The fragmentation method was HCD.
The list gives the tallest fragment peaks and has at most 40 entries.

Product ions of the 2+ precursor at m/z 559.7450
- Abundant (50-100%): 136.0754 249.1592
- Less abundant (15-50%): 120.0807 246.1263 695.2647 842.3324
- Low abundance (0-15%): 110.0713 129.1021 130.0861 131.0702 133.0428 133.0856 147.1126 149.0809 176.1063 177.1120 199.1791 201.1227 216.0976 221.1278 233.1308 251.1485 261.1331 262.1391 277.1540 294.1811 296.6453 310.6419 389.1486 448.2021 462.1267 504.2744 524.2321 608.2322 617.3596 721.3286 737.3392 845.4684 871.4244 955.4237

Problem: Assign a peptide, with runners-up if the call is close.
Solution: YLFSC(+57.02)GEDK
Assignment confidence: 99%

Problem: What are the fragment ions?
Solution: imm F at 120.0807, y1-H2O+ at 129.1021, y1-NH3+ at 130.0861, imm C(cam) at 133.0428, imm Y at 136.0754, y1+ at 147.1126, a2+ at 249.1592, y2+ at 262.1391, b2+ at 277.1540, y4+ at 448.2021, int. C(+57.02)GED at 462.1267, y5+ at 608.2322, y6+ at 695.2647, y7+ at 842.3324, y8+ at 955.4237

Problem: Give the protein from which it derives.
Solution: Pleiotropic regulator 1 (PLRG1, O43660), residues 260 to 268.

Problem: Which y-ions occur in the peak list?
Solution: y1, y2, y4, y5, y6, y7 and y8.

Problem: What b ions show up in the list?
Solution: b2.